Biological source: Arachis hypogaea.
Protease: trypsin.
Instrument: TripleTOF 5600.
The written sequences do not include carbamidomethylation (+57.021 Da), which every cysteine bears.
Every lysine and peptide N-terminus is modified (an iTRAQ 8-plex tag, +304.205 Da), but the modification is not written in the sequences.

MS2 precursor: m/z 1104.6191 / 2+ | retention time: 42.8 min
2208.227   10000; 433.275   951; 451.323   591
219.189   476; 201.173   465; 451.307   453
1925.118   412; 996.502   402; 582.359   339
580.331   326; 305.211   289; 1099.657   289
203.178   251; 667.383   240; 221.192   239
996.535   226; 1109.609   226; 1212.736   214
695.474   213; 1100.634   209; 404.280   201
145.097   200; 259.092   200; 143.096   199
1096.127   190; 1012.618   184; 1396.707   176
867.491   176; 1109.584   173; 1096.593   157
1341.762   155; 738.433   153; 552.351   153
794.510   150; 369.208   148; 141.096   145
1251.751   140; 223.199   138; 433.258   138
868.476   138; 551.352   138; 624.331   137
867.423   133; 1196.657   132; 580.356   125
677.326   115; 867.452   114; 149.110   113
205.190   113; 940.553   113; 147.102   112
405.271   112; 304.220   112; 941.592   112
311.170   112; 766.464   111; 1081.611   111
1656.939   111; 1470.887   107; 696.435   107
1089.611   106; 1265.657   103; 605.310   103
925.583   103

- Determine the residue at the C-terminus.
  That is lysine (K).

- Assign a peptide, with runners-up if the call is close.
  #1 QFSAEEISSMVLMK	almost certain

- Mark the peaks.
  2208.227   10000 [none]; 433.275   951 [b1]; 451.323   591 [y1]
219.189   476 [none]; 201.173   465 [none]; 451.307   453 [none]
1925.118   412 [none]; 996.502   402 [b6]; 582.359   339 [y2]
580.331   326 [b2]; 305.211   289 [none]; 1099.657   289 [none]
203.178   251 [none]; 667.383   240 [b3]; 221.192   239 [none]
996.535   226 [none]; 1109.609   226 [none]; 1212.736   214 [none]
695.474   213 [none]; 1100.634   209 [none]; 404.280   201 [none]
145.097   200 [none]; 259.092   200 [none]; 143.096   199 [none]
1096.127   190 [none]; 1012.618   184 [none]; 1396.707   176 [b10-H2O]
867.491   176 [none]; 1109.584   173 [b7]; 1096.593   157 [none]
1341.762   155 [y9]; 738.433   153 [none]; 552.351   153 [a2]
794.510   150 [y4]; 369.208   148 [none]; 141.096   145 [none]
1251.751   140 [none]; 223.199   138 [none]; 433.258   138 [none]
868.476   138 [none]; 551.352   138 [none]; 624.331   137 [none]
867.423   133 [none]; 1196.657   132 [none]; 580.356   125 [none]
677.326   115 [none]; 867.452   114 [b5]; 149.110   113 [none]
205.190   113 [none]; 940.553   113 [none]; 147.102   112 [none]
405.271   112 [a1]; 304.220   112 [none]; 941.592   112 [none]
311.170   112 [none]; 766.464   111 [none]; 1081.611   111 [y7-H2O]
1656.939   111 [none]; 1470.887   107 [none]; 696.435   107 [none]
1089.611   106 [none]; 1265.657   103 [b9-H2O]; 605.310   103 [none]
925.583   103 [none]